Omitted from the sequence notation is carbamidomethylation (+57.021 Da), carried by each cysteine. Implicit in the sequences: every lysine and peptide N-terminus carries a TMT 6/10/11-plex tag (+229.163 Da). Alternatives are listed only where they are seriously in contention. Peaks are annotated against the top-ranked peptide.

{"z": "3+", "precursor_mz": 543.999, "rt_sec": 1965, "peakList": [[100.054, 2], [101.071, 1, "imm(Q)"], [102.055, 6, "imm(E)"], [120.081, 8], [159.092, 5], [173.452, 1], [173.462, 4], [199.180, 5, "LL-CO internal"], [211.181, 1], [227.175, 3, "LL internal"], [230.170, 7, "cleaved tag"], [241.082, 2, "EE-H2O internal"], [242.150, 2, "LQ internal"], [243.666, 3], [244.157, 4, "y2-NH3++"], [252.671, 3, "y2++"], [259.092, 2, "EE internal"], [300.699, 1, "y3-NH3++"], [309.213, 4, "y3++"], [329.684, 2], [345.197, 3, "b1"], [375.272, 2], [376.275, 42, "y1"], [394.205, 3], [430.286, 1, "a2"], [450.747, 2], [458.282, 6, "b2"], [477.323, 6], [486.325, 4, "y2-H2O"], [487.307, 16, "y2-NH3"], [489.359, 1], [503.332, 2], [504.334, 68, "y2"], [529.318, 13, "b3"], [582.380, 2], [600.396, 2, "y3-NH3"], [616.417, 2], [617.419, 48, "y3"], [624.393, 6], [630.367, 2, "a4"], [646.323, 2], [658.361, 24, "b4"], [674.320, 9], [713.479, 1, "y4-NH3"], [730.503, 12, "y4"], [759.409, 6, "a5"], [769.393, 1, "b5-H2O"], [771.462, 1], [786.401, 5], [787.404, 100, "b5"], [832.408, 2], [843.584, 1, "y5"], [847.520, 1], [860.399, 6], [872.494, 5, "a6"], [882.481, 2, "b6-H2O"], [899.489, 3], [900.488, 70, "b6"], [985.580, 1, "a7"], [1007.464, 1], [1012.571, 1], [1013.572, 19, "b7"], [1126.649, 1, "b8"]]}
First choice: DIAEELLLQK
Probability: 99%
Next best: none found
Formula: C68[13C]8H130N14[15N]2O22; Calculated mass: 1628.9755 Da; Intensity explained: 86%; Bonds covered: 9 of 9; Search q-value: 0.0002; Source protein: Regulator of G-protein signaling 22 (RGS22, Q8NE09); Taxon: Homo sapiens; Neutral mass: 1628.975 Da; Stretches of unproven order: none

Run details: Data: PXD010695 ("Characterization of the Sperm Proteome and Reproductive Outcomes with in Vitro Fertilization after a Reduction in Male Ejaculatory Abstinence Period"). The sample material stems from Homo sapiens. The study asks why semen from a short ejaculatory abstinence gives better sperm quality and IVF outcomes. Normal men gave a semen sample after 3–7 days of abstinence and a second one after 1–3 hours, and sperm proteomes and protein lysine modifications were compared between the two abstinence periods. The sample: material: sperm from semen; clinical group: normal. enzyme=trypsin. Fragment spectra were generated by HCD and measured on Orbitrap Fusion.